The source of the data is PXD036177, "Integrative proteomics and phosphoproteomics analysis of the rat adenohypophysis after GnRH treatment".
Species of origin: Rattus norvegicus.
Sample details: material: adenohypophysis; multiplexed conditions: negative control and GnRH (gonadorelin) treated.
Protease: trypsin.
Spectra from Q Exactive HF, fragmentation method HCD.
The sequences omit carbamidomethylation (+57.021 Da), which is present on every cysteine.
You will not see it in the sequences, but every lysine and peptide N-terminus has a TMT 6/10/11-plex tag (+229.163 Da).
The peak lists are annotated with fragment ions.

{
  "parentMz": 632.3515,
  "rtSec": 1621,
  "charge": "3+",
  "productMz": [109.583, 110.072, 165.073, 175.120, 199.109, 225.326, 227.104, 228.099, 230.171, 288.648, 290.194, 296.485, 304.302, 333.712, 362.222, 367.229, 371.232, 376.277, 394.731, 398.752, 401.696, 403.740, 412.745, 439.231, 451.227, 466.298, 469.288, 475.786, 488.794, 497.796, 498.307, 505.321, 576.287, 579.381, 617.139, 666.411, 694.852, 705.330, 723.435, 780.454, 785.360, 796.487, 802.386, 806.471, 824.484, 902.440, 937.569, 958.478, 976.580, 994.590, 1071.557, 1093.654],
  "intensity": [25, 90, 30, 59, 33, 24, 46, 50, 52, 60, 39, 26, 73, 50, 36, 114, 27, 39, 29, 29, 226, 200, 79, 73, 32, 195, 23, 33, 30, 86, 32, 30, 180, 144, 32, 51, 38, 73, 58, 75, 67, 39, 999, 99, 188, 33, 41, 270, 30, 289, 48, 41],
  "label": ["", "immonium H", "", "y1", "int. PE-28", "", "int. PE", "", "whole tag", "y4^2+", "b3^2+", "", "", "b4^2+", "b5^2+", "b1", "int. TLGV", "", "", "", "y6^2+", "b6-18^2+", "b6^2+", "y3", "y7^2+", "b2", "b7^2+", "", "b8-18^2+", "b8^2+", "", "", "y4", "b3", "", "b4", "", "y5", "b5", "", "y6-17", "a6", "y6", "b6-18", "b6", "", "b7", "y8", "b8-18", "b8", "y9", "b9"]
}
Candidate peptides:
  HVLSGTLGVPEHTYR (confident, 99%)
Mods: only the fixed ones
Bonds covered: 13 of 14
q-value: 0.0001
Residues whose order the peaks leave open: T13-Y14